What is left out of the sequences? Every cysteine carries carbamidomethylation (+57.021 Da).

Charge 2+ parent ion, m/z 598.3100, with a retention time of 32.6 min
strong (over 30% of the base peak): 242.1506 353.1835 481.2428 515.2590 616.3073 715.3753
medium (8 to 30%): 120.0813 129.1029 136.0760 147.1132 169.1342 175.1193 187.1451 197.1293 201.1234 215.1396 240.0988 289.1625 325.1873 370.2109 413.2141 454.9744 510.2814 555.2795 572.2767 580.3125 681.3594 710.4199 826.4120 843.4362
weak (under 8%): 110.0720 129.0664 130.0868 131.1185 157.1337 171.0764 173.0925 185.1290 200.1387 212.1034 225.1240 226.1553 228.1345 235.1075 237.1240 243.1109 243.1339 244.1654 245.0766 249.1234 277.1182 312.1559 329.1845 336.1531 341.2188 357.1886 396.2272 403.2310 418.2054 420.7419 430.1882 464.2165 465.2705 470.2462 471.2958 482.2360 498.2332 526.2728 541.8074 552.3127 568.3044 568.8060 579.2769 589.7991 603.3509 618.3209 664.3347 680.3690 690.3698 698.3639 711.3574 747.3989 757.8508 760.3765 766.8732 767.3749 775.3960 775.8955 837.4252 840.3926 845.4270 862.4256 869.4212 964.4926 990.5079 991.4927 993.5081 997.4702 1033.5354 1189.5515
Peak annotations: 175.1193 = y1; 200.1387 = internal QV-CO; 201.1234 = internal VT; 212.1034 = a2; 228.1345 = internal QV; 240.0988 = b2; 242.1506 = internal QL; 289.1625 = y2; 325.1873 = a3; 329.1845 = internal QVT; 336.1531 = b3-NH3; 341.2188 = internal LQV; 353.1835 = b3; 370.2109 = internal QLQ; 413.2141 = y7-H2O++; 418.2054 = y3; 464.2165 = b4-NH3; 470.2462 = y8-NH3++; 481.2428 = b4; 498.2332 = y4-NH3; 515.2590 = y4; 552.3127 = a5; 580.3125 = b5; 589.7991 = parent-NH3++; 616.3073 = y5; 664.3347 = b6-NH3; 681.3594 = b6; 715.3753 = y6; 826.4120 = y7-NH3; 843.4362 = y7
Candidate: [-17.0265]-QQLQVTPENR
Conf.: 90%
Mods: cyclisation to pyroglutamate on the N-terminus
Calculated monoisotopic mass: 1194.5993 Da
Bond coverage: 8 of 9
Order taken from the database: Q1-Q2

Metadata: Sample from Homo sapiens. The protease here was trypsin. The fragmentation method was HCD.